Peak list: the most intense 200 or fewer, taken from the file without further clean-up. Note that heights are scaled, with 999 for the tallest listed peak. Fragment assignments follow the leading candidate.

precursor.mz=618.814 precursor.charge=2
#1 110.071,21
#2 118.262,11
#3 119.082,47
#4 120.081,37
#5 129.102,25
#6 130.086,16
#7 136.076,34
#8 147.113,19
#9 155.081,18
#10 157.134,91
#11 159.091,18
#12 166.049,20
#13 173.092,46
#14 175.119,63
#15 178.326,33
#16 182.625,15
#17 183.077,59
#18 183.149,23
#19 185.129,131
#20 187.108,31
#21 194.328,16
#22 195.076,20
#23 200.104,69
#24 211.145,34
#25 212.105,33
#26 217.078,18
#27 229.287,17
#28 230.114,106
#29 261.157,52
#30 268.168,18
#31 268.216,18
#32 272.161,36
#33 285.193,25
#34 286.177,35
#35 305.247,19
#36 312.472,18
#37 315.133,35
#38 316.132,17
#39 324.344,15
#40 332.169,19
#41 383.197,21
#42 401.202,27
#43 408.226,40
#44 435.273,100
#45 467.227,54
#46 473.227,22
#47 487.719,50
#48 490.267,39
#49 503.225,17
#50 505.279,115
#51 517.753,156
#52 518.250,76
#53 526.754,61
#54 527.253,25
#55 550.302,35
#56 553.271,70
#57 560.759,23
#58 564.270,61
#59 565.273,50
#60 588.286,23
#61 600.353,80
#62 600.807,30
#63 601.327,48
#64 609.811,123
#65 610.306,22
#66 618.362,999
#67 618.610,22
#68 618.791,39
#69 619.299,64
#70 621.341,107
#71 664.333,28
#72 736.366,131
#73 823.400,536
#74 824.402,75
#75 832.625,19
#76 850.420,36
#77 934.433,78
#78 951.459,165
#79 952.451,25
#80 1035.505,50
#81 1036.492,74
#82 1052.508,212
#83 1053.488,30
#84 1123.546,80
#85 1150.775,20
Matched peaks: 175.119 = y1 +R; 435.273 = y3 +FL; 550.302 = y4 +D; 621.341 = y5 +A; 736.366 = y6 +D; 823.400 = y7 +S; 951.459 = y8 +Q; 1052.508 = y9 +T; 526.754 = y9 2+; 1123.546 = y10 +A; 185.129 = b2 +LA; 286.177 = b3 +T; 934.433 = y8-NH3; 467.227 = y8-H2O 2+; 517.753 = y9-H2O 2+; 553.271 = y10-H2O 2+; 268.168 = b3-H2O; 157.134 = a2; 609.811 = prec-H2O 2+; 155.081 = int(AT-H2O); 173.092 = int(AT); 212.105 = int(TQ-H2O); 230.114 = int(TQ); 120.081 = immonium F; 518.250 = y9-H2O 2+ isotope; 527.253 = y9 2+ isotope; 824.402 = y7 isotope
Proposed peptide: LATQSDADFLR
ID confidence: 99%
Chemical formula: C53H85N15O19; Bond coverage: 9 of 10; Peptide ends: one end was not made by the enzyme; Order taken from the database: F9-L10

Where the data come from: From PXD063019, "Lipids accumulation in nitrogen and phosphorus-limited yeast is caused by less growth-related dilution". The study's record names Yarrowia lipolytica and Rhodotorula toruloides. The sample: strain: IFO0880; material: cells; method: label-free data-dependent acquisition, Orbitrap Fusion Lumos. The proteins had been digested by trypsin. The data were collected using HCD fragmentation.